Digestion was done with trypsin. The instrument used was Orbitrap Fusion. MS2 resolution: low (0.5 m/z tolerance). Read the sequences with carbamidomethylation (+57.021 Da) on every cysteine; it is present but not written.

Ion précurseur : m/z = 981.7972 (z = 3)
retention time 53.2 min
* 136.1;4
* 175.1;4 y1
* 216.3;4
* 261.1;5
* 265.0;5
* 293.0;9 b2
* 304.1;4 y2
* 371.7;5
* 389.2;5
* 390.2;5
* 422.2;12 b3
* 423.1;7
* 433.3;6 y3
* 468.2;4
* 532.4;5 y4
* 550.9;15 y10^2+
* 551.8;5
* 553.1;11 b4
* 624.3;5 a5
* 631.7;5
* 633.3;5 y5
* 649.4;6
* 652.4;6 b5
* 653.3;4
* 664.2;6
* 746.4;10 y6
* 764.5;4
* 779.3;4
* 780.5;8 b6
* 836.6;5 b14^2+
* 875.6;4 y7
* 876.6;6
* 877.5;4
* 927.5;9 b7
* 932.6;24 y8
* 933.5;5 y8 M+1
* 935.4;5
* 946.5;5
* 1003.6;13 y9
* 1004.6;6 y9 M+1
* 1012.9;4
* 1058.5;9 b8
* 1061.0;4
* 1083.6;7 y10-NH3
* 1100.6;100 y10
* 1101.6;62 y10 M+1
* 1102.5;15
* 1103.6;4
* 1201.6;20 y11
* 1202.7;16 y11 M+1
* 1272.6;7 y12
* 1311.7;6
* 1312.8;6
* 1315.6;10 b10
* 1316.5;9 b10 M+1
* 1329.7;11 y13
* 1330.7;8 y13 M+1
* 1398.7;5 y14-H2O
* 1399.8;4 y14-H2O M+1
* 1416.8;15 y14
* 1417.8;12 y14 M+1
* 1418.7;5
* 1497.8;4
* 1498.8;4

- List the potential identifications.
  YEEMVQFMEQLVSGATPAGELTVEER
Confidence in the match: 99%
Lower-ranked matches: none in contention

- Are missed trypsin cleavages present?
  Zero missed sites.

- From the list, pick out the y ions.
  y1, y2, y3, y4, y5, y6, y7, y8, y9, y10, y11, y12, y13 and y14.

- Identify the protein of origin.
  14-3-3-like protein G-BOX factor 14 kappa (GRF8, P48348), residues 23 to 48.